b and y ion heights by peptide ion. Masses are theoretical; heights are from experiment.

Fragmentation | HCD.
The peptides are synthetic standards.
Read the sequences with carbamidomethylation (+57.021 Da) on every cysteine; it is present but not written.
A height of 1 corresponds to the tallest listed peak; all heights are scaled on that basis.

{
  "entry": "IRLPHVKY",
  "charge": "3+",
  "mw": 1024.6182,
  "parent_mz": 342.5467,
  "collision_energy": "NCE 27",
  "peak_list": {"309.198": [1.00, "b5 2+"],"617.388": [0.68, "b5"],"383.277": [0.61, "b3"],"270.192": [0.37, "b2"],"182.081": [0.29, "y1"],"310.176": [0.27, "y2"],"358.732": [0.26, "b6 2+"],"409.245": [0.21, "y3"],"422.779": [0.19, "b7 2+"],"480.329": [0.18, "b4"],"546.303": [0.18, "y4"],"716.457": [0.18, "b6"],"322.182": [0.09, "y5 2+"],"456.774": [0.06, "y7 2+"],"192.142": [0.04, "b3 2+"],"643.356": [0.03, "y5"],"378.724": [0.02, "y6 2+"]}
}

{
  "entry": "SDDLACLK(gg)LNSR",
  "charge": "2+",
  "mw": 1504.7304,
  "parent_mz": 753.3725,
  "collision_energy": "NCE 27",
  "peak_list": {"1004.531": [1.00, "y7"],"1075.568": [0.75, "y8"],"318.093": [0.61, "b3"],"731.416": [0.46, "y5"],"489.278": [0.39, "y4"],"844.500": [0.37, "y6"],"376.194": [0.21, "y3"],"431.177": [0.19, "b4"],"502.214": [0.18, "b5"],"594.830": [0.17, "y9 2+"],"538.287": [0.13, "y8 2+"],"652.343": [0.13, "y10 2+"],"262.151": [0.12, "y2"],"502.769": [0.11, "y7 2+"],"662.245": [0.10, "b6"],"775.329": [0.09, "b7"],"1017.467": [0.08, "b8"],"1188.652": [0.08, "y9"],"175.119": [0.07, "y1"],"1130.551": [0.07, "b9"],"1244.594": [0.04, "b10"],"203.066": [0.03, "b2"]}
}

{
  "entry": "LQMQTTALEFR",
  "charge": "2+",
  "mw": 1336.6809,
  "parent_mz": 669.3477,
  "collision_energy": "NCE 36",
  "peak_list": {"1096.546": [1.00, "y9"],"242.150": [0.70, "b2"],"837.446": [0.49, "y7"],"965.505": [0.33, "y8"],"322.187": [0.26, "y2"],"635.351": [0.23, "y5"],"736.399": [0.19, "y6"],"175.119": [0.16, "y1"],"564.314": [0.13, "y4"],"451.230": [0.08, "y3"]}
}

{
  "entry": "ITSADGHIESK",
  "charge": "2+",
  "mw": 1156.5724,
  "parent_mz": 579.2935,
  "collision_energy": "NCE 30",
  "peak_list": {"943.448": [1.00, "y9"],"522.751": [0.69, "y10 2+"],"1044.496": [0.48, "y10"],"472.228": [0.46, "y9 2+"],"785.379": [0.41, "y7"],"215.139": [0.36, "b2"],"856.416": [0.32, "y8"],"670.352": [0.29, "y6"],"234.145": [0.26, "y2"],"147.113": [0.23, "y1"],"363.187": [0.13, "y3"],"924.442": [0.12, "b9"],"428.712": [0.07, "y8 2+"],"476.271": [0.06, "y4"],"682.315": [0.06, "b7"],"1011.474": [0.05, "b10"]}
}

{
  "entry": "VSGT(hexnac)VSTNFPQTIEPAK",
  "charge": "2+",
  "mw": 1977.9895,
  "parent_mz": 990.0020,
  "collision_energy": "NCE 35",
  "peak_list": {"883.488": [1.00, "y8"],"315.203": [0.69, "y3"],"1332.679": [0.53, "y12"],"444.245": [0.32, "y4"],"1030.557": [0.29, "y9"],"1144.600": [0.22, "y10"],"1245.647": [0.21, "y11"],"658.377": [0.19, "y6"],"187.108": [0.15, "b2"],"557.329": [0.13, "y5"],"147.113": [0.12, "y1"],"218.150": [0.10, "y2"],"1431.748": [0.05, "y13"]}
}